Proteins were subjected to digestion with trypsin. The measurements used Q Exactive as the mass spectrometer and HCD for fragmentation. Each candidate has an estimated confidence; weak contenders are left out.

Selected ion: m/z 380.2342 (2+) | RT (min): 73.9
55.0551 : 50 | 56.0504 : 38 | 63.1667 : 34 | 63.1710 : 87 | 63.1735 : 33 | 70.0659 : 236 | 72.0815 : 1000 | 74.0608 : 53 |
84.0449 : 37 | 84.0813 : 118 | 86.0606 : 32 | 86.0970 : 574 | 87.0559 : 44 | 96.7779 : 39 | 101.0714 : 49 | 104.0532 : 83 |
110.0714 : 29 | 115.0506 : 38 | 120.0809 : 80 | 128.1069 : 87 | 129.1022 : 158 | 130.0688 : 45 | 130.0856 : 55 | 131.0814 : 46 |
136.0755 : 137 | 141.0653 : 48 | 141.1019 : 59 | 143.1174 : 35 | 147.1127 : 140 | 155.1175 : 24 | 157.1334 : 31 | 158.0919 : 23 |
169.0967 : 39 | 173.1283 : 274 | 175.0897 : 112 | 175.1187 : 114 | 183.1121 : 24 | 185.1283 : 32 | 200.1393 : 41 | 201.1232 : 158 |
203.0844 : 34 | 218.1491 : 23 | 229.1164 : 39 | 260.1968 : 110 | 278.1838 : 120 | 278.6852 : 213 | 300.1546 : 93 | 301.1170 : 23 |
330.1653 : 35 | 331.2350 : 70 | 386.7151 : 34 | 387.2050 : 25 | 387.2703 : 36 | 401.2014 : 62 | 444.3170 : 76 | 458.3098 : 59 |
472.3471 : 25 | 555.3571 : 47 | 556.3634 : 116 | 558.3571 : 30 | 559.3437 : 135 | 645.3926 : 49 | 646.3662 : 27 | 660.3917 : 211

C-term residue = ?
Lysine (K).

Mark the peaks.
mz,ion
147.1127,y1
260.1968,y2
331.2350,y3
444.3170,y4
559.3437,y5
660.3917,y6
201.1232,b2
129.1022,y1-H2O
130.0856,y1-NH3
183.1121,b2-H2O
173.1283,a2
157.1334,IA-CO internal
185.1283,IA internal
229.1164,DI internal
300.1546,DIA internal
330.1653,TDI internal
401.2014,TDIA internal
72.0815,Imm-V
74.0608,Imm-T
84.0813,Imm-K-NH3
86.0970,Imm-L/I

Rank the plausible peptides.
1. VTDIALK (99%)

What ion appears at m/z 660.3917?
The peak at m/z 660.3917 belongs to y6, i.e. the last 6 residues (TDIALK), charge 1+.

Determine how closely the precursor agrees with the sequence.
The calculated m/z is 380.2342, so the error is +0.1 ppm.